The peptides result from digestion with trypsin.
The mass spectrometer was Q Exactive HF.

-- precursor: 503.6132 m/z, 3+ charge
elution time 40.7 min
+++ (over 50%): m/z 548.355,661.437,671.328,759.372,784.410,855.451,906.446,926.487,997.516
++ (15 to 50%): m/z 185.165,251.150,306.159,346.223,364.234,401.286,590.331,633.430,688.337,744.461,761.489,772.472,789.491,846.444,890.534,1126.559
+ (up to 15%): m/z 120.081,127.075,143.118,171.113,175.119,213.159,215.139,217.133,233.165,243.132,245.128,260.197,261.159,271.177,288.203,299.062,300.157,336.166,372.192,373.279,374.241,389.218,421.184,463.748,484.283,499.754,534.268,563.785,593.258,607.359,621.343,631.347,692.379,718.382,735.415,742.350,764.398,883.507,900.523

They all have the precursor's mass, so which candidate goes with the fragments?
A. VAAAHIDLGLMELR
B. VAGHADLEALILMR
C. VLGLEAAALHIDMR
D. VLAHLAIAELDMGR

Candidate C. b and y ions that find a matching peak: 4 for A, 3 for B, 14 for C and 3 for D.

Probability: 99%
Interpreted peaks:
y8: 926.487
y7: 855.451
y9: 997.516
y5: 671.328
y6: 784.410
y2: 306.159
y10: 1126.559
a2: 185.165
y1: 175.119
y4: 534.268
y10++: 563.785
internal-GLE: 300.157
b2: 213.159
y3: 421.184
y5++: 336.166
y8++: 463.748
Probable co-eluting peptide: HLLPEQQLFILR (3+), giving b2 251.150, y2 288.203, b3 364.234, y3 401.286, y4 548.355, b5 590.331, y5 661.437, b6 718.382, y6 789.491, b7 846.444